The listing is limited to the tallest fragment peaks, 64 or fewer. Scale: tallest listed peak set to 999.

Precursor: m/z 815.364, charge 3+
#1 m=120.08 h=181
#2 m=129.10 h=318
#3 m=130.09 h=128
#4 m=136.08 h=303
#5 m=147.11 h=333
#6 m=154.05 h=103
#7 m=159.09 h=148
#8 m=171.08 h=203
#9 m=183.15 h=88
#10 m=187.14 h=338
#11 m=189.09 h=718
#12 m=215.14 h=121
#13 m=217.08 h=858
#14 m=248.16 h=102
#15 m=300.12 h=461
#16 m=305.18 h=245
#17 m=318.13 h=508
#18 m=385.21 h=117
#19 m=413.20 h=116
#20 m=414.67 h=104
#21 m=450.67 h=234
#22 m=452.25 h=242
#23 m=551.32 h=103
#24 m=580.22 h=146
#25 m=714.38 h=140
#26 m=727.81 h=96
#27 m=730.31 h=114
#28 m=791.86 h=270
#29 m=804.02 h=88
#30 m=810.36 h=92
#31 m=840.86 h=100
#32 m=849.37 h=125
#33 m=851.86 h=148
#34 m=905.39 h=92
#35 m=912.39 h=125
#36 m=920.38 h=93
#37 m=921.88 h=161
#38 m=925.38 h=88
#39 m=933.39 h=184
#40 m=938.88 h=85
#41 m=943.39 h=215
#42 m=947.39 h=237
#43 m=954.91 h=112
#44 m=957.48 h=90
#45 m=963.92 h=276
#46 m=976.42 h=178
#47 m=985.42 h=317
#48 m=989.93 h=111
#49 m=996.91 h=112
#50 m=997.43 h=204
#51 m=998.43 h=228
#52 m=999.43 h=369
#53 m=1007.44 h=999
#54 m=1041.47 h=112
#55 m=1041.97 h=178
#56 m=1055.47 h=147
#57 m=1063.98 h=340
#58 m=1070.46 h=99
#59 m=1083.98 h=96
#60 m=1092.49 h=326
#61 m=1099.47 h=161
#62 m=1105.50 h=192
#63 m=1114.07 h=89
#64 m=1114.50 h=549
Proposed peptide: SETISTQDMQLNTGWYVFGTK and a potassium ion in place of a proton (+37.956 Da), position not fixed by the fragments (high, 90%)
Precursor neutral mass: 2443.070 Da
Identified fragments: y1 = 147.11, y2 = 248.16, y3 = 305.18, y4 = 452.25, y5 = 551.32, y6 = 714.38, y8 = 957.48, y14++ = 849.37, y16++ = 963.92, y17++ = 1007.44, y18++ = 1063.98, y19++ = 1114.50, b2 = 217.08, b3 = 318.13, y1-H2O = 129.10, y1-NH3 = 130.09, y14-NH3++ = 840.86, y16-H2O++ = 954.91, y17-H2O++ = 998.43, y18-NH3++ = 1055.47, y19-H2O++ = 1105.50, b3-H2O = 300.12, b4-H2O = 413.20, a2 = 189.09, int TI-CO = 187.14, int TI = 215.14, immonium F = 120.08, immonium Y = 136.08, immonium W = 159.09

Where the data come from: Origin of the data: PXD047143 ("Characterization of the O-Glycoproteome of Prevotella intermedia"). The sample analysed here came from Prevotella intermedia ATCC 25611 = DSM 20706. Recorded for this sample: strain: ATCC 25611. The digesting enzyme was trypsin. The measurements were made on Orbitrap Fusion Lumos.